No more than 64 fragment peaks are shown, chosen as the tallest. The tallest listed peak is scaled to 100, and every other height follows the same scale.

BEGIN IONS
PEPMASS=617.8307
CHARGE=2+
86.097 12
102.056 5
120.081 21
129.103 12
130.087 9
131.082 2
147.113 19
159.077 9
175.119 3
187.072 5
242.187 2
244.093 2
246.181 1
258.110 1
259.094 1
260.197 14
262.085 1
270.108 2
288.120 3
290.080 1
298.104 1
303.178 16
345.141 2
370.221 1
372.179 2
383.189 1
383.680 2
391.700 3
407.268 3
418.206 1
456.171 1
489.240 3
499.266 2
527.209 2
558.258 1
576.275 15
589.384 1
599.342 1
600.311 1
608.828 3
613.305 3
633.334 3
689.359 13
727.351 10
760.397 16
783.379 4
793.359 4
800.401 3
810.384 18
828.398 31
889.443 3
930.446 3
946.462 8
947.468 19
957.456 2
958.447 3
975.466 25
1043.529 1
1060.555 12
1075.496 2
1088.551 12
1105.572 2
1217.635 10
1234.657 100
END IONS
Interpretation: RVNENNTFLK (almost certain, 99%)
Chemical formula: C53H87N17O17 | Monoisotopic mass: 1233.6466 Da | Intensity explained: 69% | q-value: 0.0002 | Protein: Valine--tRNA ligase (valS, A0AB37VKY5) | Protein's organism: Enterobacter cloacae | Order taken from the database: R1-N3
What each peak is: immonium L/I = 86.10 | immonium E = 102.06 | immonium F = 120.08 | y1-H2O+ = 129.10 | y1-NH3+ = 130.09 | y1+ = 147.11 | y2-H2O+ = 242.19 | internal NE = 244.09 | y2+ = 260.20 | b3+ = 370.22 | y3+ = 407.27 | b4+ = 499.27 | prec-H2O++ = 608.83 | b5+ = 613.31 | b6+ = 727.35 | a7+ = 800.40 | b7-H2O+ = 810.38 | b7+ = 828.40 | a8+ = 947.47 | b8-H2O+ = 957.46 | b8-NH3+ = 958.45 | b8+ = 975.47 | a9+ = 1060.56 | b9+ = 1088.55 | prec+ = 1234.66

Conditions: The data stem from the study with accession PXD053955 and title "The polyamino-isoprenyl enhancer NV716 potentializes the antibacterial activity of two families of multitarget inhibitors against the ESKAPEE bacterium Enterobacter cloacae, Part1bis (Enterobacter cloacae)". organism=Enterobacter cloacae. Experimental condition: strain: ATCC 23355; material: cell lysate; extract: streptavidin enrichment of click-labelled proteins. Protein cleavage by trypsin. Instrument | Q Exactive Plus. These are deconvoluted peaks, so an ion of higher charge, the precursor included, can appear at its 1+ m/z.